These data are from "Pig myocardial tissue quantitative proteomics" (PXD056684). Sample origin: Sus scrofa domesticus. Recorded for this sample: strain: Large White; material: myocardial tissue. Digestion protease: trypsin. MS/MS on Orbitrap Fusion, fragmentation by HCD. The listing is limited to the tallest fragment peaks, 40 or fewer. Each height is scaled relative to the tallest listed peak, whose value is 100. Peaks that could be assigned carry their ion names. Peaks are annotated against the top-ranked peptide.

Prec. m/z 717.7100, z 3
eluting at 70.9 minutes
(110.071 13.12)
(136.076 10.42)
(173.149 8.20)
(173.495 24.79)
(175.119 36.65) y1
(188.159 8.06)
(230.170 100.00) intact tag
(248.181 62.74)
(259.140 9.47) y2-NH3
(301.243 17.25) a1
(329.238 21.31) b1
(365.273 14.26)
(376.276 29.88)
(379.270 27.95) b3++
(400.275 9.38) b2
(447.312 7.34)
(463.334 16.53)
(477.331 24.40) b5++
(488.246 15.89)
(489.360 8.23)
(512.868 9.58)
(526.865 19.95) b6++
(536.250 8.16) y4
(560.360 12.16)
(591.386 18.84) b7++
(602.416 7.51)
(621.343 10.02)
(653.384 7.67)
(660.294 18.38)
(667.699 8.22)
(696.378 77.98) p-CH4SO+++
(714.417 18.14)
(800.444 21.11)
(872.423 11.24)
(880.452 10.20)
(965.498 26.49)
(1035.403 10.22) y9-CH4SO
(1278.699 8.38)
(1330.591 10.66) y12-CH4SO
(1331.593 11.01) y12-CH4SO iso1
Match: (tmt)-VAK(tmt)PVVEM(ox)DGDEMTR
Match probability: 75%
Also possible: (tmt)-VAK(tmt)PVVEMDGDEM(ox)TR, probability 25%
The site of the modification is ambiguous.